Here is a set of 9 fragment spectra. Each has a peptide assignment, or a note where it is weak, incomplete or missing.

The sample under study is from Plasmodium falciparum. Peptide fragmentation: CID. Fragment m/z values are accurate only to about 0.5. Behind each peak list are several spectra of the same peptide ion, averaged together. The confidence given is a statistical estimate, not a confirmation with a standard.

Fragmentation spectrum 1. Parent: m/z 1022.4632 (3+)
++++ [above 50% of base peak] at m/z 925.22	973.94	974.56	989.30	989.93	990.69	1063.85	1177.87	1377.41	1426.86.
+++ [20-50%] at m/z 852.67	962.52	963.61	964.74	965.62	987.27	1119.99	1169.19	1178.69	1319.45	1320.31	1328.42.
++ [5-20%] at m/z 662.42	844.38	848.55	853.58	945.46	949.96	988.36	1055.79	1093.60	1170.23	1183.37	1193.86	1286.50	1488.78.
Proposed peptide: NVVS[Phospho]TMDILNNVHNINNMNSVNNC[Carbamidomethyl]VR [55%]; alternatively NVVST[Phospho]MDILNNVHNINNMNSVNNC[Carbamidomethyl]VR [30%]
The peaks do not settle the modification site.
Peak labels, taking the likeliest candidate: 662.42 is y5, 848.55 is y7, 945.46 is y8-NH3, 949.96 is y16^2, 962.52 is y8, 963.61 is y8 iso1, 987.27 is b17^2, 989.93 is parent-H3PO4^3, 1063.85 is y18^2, 1093.60 is y9, 1119.99 is y19^2, 1177.87 is y20^2, 1183.37 is b11-H3PO4, 1328.42 is y23-H3PO4^2, 1377.41 is y23^2, 1426.86 is y24^2

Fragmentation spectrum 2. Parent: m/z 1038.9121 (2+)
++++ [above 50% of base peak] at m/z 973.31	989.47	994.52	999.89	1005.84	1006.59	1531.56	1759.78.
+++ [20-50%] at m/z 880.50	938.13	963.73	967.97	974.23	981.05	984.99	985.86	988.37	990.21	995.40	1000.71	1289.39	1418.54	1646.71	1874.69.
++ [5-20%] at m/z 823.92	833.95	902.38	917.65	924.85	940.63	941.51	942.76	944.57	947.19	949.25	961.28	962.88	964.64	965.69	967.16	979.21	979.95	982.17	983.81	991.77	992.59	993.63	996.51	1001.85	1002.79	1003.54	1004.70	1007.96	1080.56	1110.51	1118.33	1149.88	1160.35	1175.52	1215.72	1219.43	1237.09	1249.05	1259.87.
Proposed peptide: DGNVYT[Phospho]GDEEEEIDIDAI [55%]; alternatively DGNVY[Phospho]TGDEEEEIDIDAI [35%]
The peaks do not settle the modification site.
Peak labels, taking the likeliest candidate: 902.38 is b8, 917.65 is y8, 989.47 is parent-H3PO4^2, 1160.35 is b10, 1175.52 is y10, 1289.39 is b11, 1418.54 is b12, 1531.56 is b13, 1646.71 is b14, 1759.78 is b15, 1874.69 is b16

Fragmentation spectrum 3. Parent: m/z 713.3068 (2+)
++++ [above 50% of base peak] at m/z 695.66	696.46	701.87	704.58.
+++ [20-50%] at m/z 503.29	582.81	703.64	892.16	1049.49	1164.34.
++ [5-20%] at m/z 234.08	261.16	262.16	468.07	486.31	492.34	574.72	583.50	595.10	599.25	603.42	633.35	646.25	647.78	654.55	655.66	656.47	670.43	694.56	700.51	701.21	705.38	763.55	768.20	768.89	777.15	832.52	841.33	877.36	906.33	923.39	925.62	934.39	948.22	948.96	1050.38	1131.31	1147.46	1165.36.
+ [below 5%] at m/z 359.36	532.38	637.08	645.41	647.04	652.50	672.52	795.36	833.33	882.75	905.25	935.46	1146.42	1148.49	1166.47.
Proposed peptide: NFDDGNM[Oxidation]LNQNK [99%]
Modified residues: oxidation on M7
Peak labels: 234.08 is a2, 261.16 is y2, 262.16 is b2, 486.31 is y4-NH3, 492.34 is b4, 503.29 is y4, 582.81 is y10^2, 599.25 is y5-NH3, 646.25 is b6-NH3, 656.47 is y11^2, 704.58 is parent-H2O^2, 877.36 is y7, 906.33 is b8-NH3, 923.39 is b8, 934.39 is y8, 935.46 is y8 iso1, 1049.49 is y9, 1050.38 is y9 iso1, 1146.42 is y10-H2O

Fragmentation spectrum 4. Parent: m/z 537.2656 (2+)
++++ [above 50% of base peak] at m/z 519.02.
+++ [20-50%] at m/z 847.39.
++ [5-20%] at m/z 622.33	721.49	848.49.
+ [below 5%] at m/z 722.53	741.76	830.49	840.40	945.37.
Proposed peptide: KGS[Phospho]VSSTISK [75%]
Peak labels: 622.33 is y6, 721.49 is y7, 722.53 is y7 iso1, 840.40 is b8, 847.39 is y9-H3PO4, 848.49 is y9-H3PO4 iso1, 945.37 is y9

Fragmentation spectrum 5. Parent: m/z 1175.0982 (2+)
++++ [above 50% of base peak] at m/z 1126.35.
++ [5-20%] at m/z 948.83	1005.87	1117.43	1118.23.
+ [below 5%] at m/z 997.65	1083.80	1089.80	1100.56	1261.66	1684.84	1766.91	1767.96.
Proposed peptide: IKNPLSNSYNEFYIT[Phospho]PIKK [70%]; alternatively IKNPLSNS[Phospho]YNEFYITPIKK [5%]; alternatively IKNPLS[Phospho]NSYNEFYITPIKK [5%]
The peaks do not settle the modification site.
Peak labels, taking the likeliest candidate: 997.65 is y16^2, 1005.87 is y17-H3PO4^2, 1126.35 is parent-H3PO4^2, 1766.91 is b15-H3PO4, 1767.96 is b15-H3PO4 iso1

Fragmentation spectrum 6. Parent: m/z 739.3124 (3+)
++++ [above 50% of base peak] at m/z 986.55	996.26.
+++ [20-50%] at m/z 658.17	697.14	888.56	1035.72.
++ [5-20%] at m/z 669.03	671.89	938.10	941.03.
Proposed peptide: TQDHYNNIHC[Carbamidomethyl]S[Phospho]KTNFEK [30%]; alternatively TQDHYNNIHC[Carbamidomethyl]SKT[Phospho]NFEK [15%]; alternatively T[Phospho]QDHYNNIHC[Carbamidomethyl]SKTNFEK [10%]
The peaks do not settle the modification site.
Peak labels, taking the likeliest candidate: 658.17 is b16-H3PO4^3, 888.56 is b14-H2O^2, 986.55 is b8 or b16-H3PO4^2, 1035.72 is b16^2

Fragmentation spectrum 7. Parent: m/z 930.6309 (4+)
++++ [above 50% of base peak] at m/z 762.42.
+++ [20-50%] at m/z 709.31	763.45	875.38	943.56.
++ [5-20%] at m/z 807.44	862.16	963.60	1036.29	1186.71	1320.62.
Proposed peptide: INDC[Carbamidomethyl]HS[Phospho]PNENKNKDNHNQC[Carbamidomethyl]EDNSINIC[Carbamidomethyl]NNK [55%]
Peak labels: 709.31 is b6-H3PO4, 762.42 is y6, 763.45 is y6 iso1, 807.44 is b6 or b13-H2O^2, 862.16 is y14^2, 875.38 is y7, 1036.29 is y17-H2O^2 or y17-NH3^2, 1320.62 is y11

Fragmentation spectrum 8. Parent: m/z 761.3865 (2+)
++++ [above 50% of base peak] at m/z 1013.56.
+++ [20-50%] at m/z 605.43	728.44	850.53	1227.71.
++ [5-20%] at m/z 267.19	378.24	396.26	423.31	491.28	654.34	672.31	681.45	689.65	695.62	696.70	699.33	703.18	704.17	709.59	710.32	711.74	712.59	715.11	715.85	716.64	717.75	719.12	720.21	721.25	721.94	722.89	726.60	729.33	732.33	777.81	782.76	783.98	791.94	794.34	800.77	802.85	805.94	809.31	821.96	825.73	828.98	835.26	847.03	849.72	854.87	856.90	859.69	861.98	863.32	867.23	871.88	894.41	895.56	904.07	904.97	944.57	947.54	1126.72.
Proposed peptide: YMTIYINEAYIK [90%]
Modified residues: none
Species: Plasmodium falciparum
Peak labels: 267.19 is a2, 378.24 is b3-H2O, 396.26 is b3, 423.31 is y3, 491.28 is b4-H2O, 605.43 is y5-H2O or y10-H2O^2, 654.34 is b5-H2O, 672.31 is b5, 850.53 is y7, 1013.56 is y8, 1126.72 is y9, 1227.71 is y10

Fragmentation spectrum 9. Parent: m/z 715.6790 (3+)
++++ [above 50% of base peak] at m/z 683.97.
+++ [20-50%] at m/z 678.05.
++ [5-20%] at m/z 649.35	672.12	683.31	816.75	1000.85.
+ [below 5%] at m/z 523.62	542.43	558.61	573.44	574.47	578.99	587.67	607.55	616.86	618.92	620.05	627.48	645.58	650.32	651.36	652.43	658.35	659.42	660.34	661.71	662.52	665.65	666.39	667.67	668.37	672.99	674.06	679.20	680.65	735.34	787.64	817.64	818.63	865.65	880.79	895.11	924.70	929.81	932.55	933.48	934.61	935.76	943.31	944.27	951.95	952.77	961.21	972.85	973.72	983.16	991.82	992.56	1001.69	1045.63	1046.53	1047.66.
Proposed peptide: NSSKYS[Phospho]PQKLDEDKNAIK [30%]; alternatively NS[Phospho]SKYSPQKLDEDKNAIK [30%]; alternatively NSS[Phospho]KYSPQKLDEDKNAIK [25%]; alternatively NSSKY[Phospho]SPQKLDEDKNAIK [5%]
The peaks do not settle the modification site.
Peak labels, taking the likeliest candidate: 649.35 is b6-H3PO4, 650.32 is b6-H3PO4 iso1, 651.36 is y11^2, 672.12 is y17-NH3^3 or y17-H2O^3, 678.05 is y17^3, 683.31 is parent-H3PO4^3